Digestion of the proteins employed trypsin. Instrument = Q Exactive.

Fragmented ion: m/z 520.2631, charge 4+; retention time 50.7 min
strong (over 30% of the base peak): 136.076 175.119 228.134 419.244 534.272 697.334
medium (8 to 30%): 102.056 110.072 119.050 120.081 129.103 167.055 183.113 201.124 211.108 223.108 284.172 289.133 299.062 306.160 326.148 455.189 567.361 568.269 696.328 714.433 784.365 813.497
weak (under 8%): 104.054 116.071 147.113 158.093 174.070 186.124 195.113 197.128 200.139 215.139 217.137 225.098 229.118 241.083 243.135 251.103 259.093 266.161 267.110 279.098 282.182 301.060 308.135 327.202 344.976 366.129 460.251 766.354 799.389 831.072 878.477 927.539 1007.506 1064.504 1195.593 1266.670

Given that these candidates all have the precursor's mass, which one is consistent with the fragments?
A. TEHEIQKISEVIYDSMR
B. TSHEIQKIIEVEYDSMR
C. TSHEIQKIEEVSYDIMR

Selected: C, TSHEIQKIEEVSYDIMR.

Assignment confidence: confident, 99%
Peak annotations: 102.056 [imm(E)], 104.054 [imm(M)], 110.072 [imm(H)], 136.076 [imm(Y)], 158.093 [y1-NH3], 175.119 [y1], 201.124 [int. EV-CO], 211.108 [int. EV-H2O], 215.139 [int. EI-CO], 223.108 [int. SY-CO], 225.098 [int. SH], 229.118 [int. EV], 241.083 [int. EE-H2O], 243.135 [int. EI], 251.103 [int. SY], 259.093 [int. EE], 267.110 [int. HE], 279.098 [int. YD], 289.133 [y2-NH3], 306.160 [y2], 308.135 [b3-H2O], 326.148 [b3], 366.129 [int. SYD], 419.244 [y3], 455.189 [b4], 460.251 [b8-H2O(2+)], 534.272 [y4], 568.269 [b5], 696.328 [b6], 697.334 [y5], 766.354 [y6-H2O], 784.365 [y6], 1195.593 [b10]